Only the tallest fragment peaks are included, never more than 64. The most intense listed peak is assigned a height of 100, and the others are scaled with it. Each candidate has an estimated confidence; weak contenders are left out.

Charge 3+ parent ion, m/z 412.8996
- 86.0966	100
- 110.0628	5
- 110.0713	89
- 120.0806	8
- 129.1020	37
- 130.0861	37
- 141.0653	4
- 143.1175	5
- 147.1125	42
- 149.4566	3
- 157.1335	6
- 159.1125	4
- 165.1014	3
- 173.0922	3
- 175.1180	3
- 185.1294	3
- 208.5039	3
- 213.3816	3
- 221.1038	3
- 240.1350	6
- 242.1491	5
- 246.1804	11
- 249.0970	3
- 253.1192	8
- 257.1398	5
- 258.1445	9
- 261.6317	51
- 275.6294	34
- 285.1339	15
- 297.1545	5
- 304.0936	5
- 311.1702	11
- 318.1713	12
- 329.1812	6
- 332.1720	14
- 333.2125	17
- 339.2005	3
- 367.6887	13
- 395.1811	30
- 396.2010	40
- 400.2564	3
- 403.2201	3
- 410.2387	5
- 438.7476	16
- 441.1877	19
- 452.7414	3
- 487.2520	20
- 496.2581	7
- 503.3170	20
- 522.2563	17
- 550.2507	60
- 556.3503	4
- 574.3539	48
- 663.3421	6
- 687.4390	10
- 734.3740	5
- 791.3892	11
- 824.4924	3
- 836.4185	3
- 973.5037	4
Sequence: HFQHLAGISVK
Conf.: 0.99
PTMs: none
Bond coverage: 9 of 10
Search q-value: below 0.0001
Peak annotations: y_1 (147.1125); y_2 (246.1804); y_3 (333.2125); y_5 (503.3170); y_6 (574.3539); y_7 (687.4390); y_8 (824.4924); b_2 (285.1339); b_4 (550.2507); b_4^2 (275.6294); b_5^2 (332.1720); b_6 (734.3740); b_6^2 (367.6887); b_7 (791.3892); b_7^2 (396.2010); b_8^2 (452.7414); b_9^2 (496.2581); y_1-18 (129.1020); y_1-17 (130.0861); b_3-18 (395.1811); b_9-18 (973.5037); b_9-18^2 (487.2520); a_2 (257.1398); a_4 (522.2563); int(LA-28) (157.1335); int(LA) (185.1294); int(GIS-18) (240.1350); int(LAG) (242.1491); int(GIS) (258.1445); int(AGIS) (329.1812); immonium L/I (86.0966); immonium H (110.0713); immonium F (120.0806)

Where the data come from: The biological material was derived from Maribacter sp. MAR_2009_72. The digesting enzyme was trypsin. Spectra were acquired by HCD fragmentation; the instrument was Q Exactive HF.